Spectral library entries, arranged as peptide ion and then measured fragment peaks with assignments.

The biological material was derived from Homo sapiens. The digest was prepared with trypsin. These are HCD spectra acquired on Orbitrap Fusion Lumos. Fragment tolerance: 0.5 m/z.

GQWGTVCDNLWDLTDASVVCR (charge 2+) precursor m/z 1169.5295
138.08=227 159.06=396 [imm. W]
169.24=197 175.19=141 [y1]
186.06=378 [b2] 204.05=234
277.97=265 [y2] 327.10=141
343.24=130 345.23=132
355.23=155 366.17=118
367.19=126 369.26=116
377.19=182 [y3] 383.30=130
454.95=169 476.42=117
483.36=133 495.23=186
512.17=121 [b5-H2O] 513.09=125
539.77=153 [y10 2+] 563.22=125 [y5]
564.02=170 582.46=129
609.89=137 611.31=123 [b6-H2O]
612.23=126 [b6-NH3] 634.38=402 [y6]
635.45=122 [y6 isotope] 703.41=133
749.35=335 [y7] 780.81=114
843.14=150 845.39=142
850.37=432 [y8] 851.37=352
871.17=156 872.47=146
896.69=117 955.30=111
956.59=129 963.47=202 [y9]
964.61=169 965.63=135
1068.65=194 1072.72=153
1077.20=158 [y19 2+] 1078.56=1000 [y10]
1079.53=486 [y10 isotope] 1080.50=145
1120.53=150 1150.56=112
1161.53=158 1163.78=111
1164.87=153 1195.31=136
1263.83=118 1264.58=853 [y11]
1265.58=625 [y11 isotope] 1266.54=232
1378.58=227 1380.02=151
Probability correct: 99%

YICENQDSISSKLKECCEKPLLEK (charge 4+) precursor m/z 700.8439
120.11=181 129.10=449 [y1-H2O]
130.18=140 136.10=874 [imm. Y]
159.12=253 170.08=182
173.12=187 201.17=126
244.13=143 249.15=918 [a2]
250.26=146 277.22=216 [b2]
315.19=127 328.18=133
552.36=163 592.32=235
599.38=175 [y5] 614.90=273 [b16 3+]
623.47=160 651.43=169
679.90=228 682.19=159
683.51=167 689.50=155
695.15=173 696.19=138
697.45=162 714.53=171
721.06=126 723.52=586
724.43=148 753.40=163
764.99=365 [y20 3+] 780.18=511
781.18=285 789.42=244
790.40=134 802.41=138
824.52=127 [y14 2+] 826.42=188
831.27=138 836.52=468
837.45=207 842.39=1000 [y22 3+ or b22 3+]
843.29=316 848.14=149
868.17=316 [y15 2+] 880.38=182
924.76=141 [y16 2+] 928.62=205
929.53=186 963.57=127
968.18=185 [y17 2+] 969.03=151
971.70=223 972.57=309
1025.70=267 [y18 2+] 1026.65=213
1045.22=159 1046.16=328
1117.49=143 1128.58=130
1129.54=139 1147.21=137
Probability correct: 99%

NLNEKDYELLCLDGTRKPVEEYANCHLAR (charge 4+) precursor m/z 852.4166
129.10=143 136.14=147 [imm. Y]
138.07=227 178.06=295
200.15=318 [a2] 204.13=550
211.11=137 [b2-NH3] 228.11=135 [b2]
244.16=234 245.19=169
357.50=137 475.22=135
491.25=141 496.41=149 [y4]
509.23=214 510.24=138
609.28=246 668.47=161 [b11 2+]
701.57=159 [y12 2+] 713.38=252 [y6]
714.49=181 725.94=196 [y19 3+]
765.25=162 784.40=192 [y7]
796.06=261 828.45=144
835.12=178 843.57=271 [y14 2+]
844.36=186 848.70=521
899.28=173 920.76=196
922.29=361 [y16 2+] 923.16=359
927.10=1000 927.98=388
931.49=157 933.97=153
937.11=162 [y24 3+ or b24 3+] 937.81=132
947.49=168 [y8] 948.55=208
961.68=135 979.65=494 [y25 3+ or y17 2+]
980.57=464 981.56=151
1006.47=228 [b8] 1017.17=210
1036.61=370 [y18 2+] 1037.65=186
1060.66=280 [y27 3+] 1061.42=177
1074.31=136 1077.44=156
1079.07=257 1080.15=178
1088.15=887 [y19 2+] 1089.08=518
1089.89=191 1119.57=255 [b9]
1120.55=218 [b9 isotope] 1144.91=206 [y20 2+]
1145.91=210 1252.81=155
Probability correct: 99%